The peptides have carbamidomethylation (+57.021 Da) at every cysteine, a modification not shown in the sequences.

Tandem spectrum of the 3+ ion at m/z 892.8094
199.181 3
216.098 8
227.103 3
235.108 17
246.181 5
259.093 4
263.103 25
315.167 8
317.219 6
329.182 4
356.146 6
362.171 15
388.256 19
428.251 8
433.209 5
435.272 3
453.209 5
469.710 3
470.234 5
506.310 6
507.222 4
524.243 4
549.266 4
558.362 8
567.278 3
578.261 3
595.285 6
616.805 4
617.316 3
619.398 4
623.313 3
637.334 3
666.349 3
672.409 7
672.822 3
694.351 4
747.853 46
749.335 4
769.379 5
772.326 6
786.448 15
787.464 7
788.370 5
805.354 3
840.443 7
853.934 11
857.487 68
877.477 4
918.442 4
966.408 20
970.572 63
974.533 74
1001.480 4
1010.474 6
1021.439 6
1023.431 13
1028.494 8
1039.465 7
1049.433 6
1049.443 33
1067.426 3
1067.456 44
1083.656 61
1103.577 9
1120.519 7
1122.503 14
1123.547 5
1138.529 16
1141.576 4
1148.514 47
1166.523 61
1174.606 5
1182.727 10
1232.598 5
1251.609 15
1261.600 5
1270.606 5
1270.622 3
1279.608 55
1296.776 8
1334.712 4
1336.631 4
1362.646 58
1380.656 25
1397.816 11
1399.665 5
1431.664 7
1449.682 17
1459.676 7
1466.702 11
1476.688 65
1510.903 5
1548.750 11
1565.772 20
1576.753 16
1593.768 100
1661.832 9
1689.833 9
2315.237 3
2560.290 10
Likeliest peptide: DFVASHDGHTVITNVLIANNGIAAVK
Confidence: 0.99
Molecular formula: C118H190N34O37
Monoisotopic mass: 2675.4031 Da
Precursor error: +1.2 ppm
Bond coverage: 19 of 25
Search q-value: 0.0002
Source protein: Biotin carboxylase (SMACR_09567, A0A8S8ZG96)
Species: Sordaria macrospora
Precursor neutral mass: 2675.406 Da
Identified fragments:
y2: 246.181
y3: 317.219
y4: 388.256
y6: 558.362
y7: 672.409
y8: 786.448
y9: 857.487
y10: 970.572
y11: 1083.656
y12: 1182.727
y13: 1296.776
y14: 1397.816
y15: 1510.903
y23: 2315.237
b2: 263.103
b3: 362.171
b4: 433.209
b7: 772.326
b9: 966.408
b10: 1067.456
b11: 1166.523
b12: 1279.608
b13: 1380.656
b14^2: 747.853
b15: 1593.768
b16^2: 853.934
b10-H2O: 1049.443
b11-H2O: 1148.514
b12-H2O: 1261.600
b13-H2O: 1362.646
b14-H2O: 1476.688
b15-NH3: 1576.753
b16-NH3: 1689.833
a2: 235.108
a10: 1039.465
a11: 1138.529
a12: 1251.609
a15: 1565.772
int(TN): 216.098
int(TNV): 315.167
int(ITN): 329.182
int(VITN): 428.251

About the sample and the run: The sample was obtained from Sordaria macrospora. Conditions of this sample: material: mycelium; medium: Sordaria Westergaard's medium with 50 nM biotin and 40 mg/L arginine; time: 4 days growth; treatment: biotin boost 10 µM, 30 min; extract: biotin affinity purification (Strep-Tactin). The peptides result from digestion with trypsin. Spectra were acquired on Q Exactive HF. Processing: isotope clusters collapsed and converted to charge 1; other peaks left as measured.